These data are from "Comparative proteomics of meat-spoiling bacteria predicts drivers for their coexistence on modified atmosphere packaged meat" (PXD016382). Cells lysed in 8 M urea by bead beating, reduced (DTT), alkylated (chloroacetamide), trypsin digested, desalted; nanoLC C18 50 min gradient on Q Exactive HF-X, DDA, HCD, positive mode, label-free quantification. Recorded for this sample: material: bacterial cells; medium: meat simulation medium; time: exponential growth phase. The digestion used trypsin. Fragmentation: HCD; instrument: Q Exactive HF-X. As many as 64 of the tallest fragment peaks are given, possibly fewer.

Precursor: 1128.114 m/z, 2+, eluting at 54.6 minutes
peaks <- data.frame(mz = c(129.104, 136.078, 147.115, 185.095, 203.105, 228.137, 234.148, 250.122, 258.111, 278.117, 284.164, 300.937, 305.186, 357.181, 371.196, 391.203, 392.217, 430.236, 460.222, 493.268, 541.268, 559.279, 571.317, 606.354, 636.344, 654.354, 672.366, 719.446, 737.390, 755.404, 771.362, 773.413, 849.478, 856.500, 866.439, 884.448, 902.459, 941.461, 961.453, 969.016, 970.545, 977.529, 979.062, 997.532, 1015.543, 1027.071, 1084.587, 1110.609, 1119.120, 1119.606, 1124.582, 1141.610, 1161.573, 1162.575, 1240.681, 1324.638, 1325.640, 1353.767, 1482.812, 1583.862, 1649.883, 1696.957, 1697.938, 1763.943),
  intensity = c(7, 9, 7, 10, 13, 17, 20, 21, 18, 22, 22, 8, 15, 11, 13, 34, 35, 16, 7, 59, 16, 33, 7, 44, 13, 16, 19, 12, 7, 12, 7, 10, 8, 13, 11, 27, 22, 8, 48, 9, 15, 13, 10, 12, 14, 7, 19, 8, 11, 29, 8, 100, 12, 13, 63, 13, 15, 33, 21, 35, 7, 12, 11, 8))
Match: TTVQELTEIVGNNHIITSASK (0.99)
Theoretical neutral mass: 2254.1805 Da
Cleavages seen: 19 of 20
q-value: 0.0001
Measured neutral mass: 2254.213 Da
Order not shown by the fragments: none
Peak assignments: 129.104 is y1-H2O, 147.115 is y1, 185.095 is b2-H2O, 203.105 is b2, 228.137 is int(VQ), 234.148 is y2, 258.111 is int(QE), 284.164 is b3-H2O, 305.186 is y3, 357.181 is int(VQE), 371.196 is int(QEL), 392.217 is y4, 430.236 is b4, 493.268 is y5, 541.268 is b5-H2O, 559.279 is b5, 606.354 is y6, 654.354 is b6-H2O, 672.366 is b6, 719.446 is y7, 755.404 is b7-H2O, 773.413 is b7, 856.500 is y8, 884.448 is b8-H2O, 902.459 is b8, 969.016 is y18-NH3 2+, 970.545 is y9, 977.529 is y18 2+, 997.532 is b9-H2O, 1015.543 is b9, 1027.071 is y19 2+, 1084.587 is y10, 1119.606 is precursor-NH3 2+, 1124.582 is y11-NH3, 1141.610 is y11, 1240.681 is y12, 1353.767 is y13, 1482.812 is y14, 1583.862 is y15, 1649.883 is b15, 1696.957 is y16